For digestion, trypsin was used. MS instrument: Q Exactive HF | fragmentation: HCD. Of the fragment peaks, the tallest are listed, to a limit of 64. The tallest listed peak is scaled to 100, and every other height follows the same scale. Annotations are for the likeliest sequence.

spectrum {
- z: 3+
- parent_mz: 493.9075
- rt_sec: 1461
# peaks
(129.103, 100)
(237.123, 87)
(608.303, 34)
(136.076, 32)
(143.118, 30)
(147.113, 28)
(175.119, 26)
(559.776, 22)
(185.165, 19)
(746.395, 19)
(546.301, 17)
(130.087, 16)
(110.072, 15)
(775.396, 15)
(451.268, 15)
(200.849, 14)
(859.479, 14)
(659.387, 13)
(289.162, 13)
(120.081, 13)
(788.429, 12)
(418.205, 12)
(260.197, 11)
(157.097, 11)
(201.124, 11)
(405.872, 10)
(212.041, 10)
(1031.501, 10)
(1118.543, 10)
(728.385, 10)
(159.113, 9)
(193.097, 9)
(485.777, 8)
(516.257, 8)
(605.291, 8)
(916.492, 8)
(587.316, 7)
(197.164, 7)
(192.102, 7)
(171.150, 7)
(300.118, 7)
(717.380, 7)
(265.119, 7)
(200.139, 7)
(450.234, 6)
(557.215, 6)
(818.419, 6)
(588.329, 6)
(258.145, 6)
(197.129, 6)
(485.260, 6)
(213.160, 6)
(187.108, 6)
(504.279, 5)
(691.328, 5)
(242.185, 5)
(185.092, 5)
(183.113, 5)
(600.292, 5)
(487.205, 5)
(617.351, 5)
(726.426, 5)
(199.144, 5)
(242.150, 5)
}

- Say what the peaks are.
  m/z 237.123: a2
m/z 608.303: y10(2+)
m/z 136.076: imm(Y)
m/z 175.119: y1
m/z 559.776: y9(2+)
m/z 546.301: y4
m/z 659.387: y5
m/z 289.162: y2
m/z 788.429: y6
m/z 418.205: y3
m/z 405.872: y10(3+)
m/z 1118.543: y9
m/z 516.257: y8(2+)
m/z 916.492: y7
m/z 300.118: int PSD
m/z 265.119: b2
m/z 450.234: y7-NH3(2+)

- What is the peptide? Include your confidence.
  TYPSDQEIKENR
Certainty: 99%